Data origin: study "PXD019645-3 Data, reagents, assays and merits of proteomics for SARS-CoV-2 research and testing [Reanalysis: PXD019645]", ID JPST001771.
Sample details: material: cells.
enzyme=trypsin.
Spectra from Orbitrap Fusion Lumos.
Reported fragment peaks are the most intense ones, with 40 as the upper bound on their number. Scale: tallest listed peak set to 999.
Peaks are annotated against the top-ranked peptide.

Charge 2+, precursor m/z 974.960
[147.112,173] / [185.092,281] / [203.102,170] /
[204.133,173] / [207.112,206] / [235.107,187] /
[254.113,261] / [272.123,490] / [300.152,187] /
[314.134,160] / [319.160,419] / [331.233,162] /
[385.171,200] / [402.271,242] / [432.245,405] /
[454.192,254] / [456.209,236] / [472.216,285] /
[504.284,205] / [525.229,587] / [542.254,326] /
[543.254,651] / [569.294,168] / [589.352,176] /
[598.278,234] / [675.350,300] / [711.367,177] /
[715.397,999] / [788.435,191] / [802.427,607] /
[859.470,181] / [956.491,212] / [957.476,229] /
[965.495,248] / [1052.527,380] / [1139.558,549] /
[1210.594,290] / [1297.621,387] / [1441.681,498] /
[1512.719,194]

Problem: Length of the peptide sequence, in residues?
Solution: 20 residues.

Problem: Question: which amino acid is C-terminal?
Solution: The residue is lysine (K).

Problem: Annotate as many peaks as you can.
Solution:
ion	m/z
y_1	147.112
b_2-18	185.092
b_2	203.102
SF-28 internal	207.112
SF internal	235.107
b_3-18	272.123
PSE internal	314.134
y_3	331.233
PSEA internal	385.171
y_4	402.271
PSEAA internal	456.209
PSEAAL internal	569.294
y_7	715.397
y_8	802.427
y_9	965.495
y_10	1052.527
y_11	1139.558
y_12	1210.594
y_13	1297.621
y_15	1441.681
y_16	1512.719

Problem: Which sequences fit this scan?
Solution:
#1 TTSFAGSSASSYSPSEAALK (99%)

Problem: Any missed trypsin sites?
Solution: No, none.

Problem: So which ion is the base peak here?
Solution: m/z 715.397 is due to y_7, that is, the last 7 residues (PSEAALK), charge 1+.

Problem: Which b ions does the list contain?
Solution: b2.

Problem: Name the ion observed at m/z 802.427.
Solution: The peak at m/z 802.427 is assigned to y_8, which represents the last 8 residues (SPSEAALK), charge 1+.